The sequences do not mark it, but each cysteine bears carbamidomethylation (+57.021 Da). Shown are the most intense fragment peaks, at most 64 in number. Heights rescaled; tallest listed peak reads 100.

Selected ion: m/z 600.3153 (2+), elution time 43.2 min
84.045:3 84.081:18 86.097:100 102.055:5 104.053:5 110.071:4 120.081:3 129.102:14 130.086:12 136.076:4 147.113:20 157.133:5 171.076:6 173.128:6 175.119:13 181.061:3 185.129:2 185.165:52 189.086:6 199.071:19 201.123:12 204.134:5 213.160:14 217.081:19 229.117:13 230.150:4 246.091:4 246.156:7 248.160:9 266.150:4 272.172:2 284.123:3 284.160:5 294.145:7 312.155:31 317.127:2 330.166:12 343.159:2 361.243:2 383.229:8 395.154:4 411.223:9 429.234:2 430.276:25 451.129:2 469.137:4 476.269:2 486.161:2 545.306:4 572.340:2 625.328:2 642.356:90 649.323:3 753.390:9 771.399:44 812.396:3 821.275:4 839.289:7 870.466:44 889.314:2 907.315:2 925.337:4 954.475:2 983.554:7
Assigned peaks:
Imm-E-18	84.045
Imm-L/I	86.097
a1	102.055
int. AI-28	157.133
int. SI-28	173.128
y1	175.119
int. AI	185.129
int. IV-28	185.165
a2	189.086
b2-18	199.071
int. SI	201.123
int. IV	213.160
b2	217.081
int. VE	229.117
y2	246.156
int. PDA	284.123
b3-18	312.155
b3	330.166
b4-18	411.223
b4	429.234
y4	430.276
y5	545.306
y6-17	625.328
y6	642.356
y7-18	753.390
y7	771.399
y8	870.466
b9	954.475
y9	983.554
Assignment: ESIVEPDAIAR (prob. 99%)
Modified residues: none
Molecular formula: C51H86N14O19
Mass error: -2.8 ppm
Intensity explained: 75%
Backbone bonds with an ion: 8 of 10
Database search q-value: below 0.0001
Neutral mass: 1198.616 Da
Order not fixed by the main ion series: E1-S2, A8-I9

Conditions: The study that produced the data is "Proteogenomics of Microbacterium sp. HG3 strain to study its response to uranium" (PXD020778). This one is from Microbacterium sp. Sample conditions: strain: HG3. Proteolytic enzyme: trypsin. These spectra were measured on Q Exactive HF.